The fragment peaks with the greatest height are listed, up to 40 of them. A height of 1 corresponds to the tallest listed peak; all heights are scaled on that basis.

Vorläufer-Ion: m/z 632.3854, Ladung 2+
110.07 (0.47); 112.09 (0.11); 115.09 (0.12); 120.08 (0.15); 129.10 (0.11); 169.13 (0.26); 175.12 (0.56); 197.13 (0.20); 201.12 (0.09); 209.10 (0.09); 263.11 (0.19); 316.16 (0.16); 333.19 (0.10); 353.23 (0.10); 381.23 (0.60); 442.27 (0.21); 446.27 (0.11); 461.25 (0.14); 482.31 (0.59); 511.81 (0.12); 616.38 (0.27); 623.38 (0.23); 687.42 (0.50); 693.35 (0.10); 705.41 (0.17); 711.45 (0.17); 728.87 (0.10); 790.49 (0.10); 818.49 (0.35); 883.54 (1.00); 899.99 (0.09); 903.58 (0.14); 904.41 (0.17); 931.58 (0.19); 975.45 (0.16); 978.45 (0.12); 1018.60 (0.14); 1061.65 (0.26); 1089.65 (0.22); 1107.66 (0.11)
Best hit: (pyro)-QLRPVAGLLSAR
Reliability: 99%
Formula: C56H98N18O15 | Theoretical neutral mass: 1262.7459 Da | Backbone bonds with an ion: 8 of 11 | Protein: Tyrosine 3-monooxygenase (TH, P07101) | Organism: Homo sapiens | Precursor neutral mass: 1262.756 Da | Residues the ladder does not order: Q1-R3, P4-V5
Assignments: y9 883.54, b3 381.23, y1 175.12, y7 687.42, b8 818.49, y6 616.38, a11 1061.65, precursor-H2O²⁺ 623.38, b11 1089.65, y9²⁺ 442.27, a2 197.13, b9 931.58, b7 705.41, y3-NH3 316.16, b10 1018.60, a9 903.58, b4-NH3 461.25, y10-NH3²⁺ 511.81, immonium R-NH3 112.09, y4 446.27, y3 333.19, a8 790.49, a3 353.23, int(LS) 201.12

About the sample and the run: Taxon: Homo sapiens. Note that fragmentation was by HCD.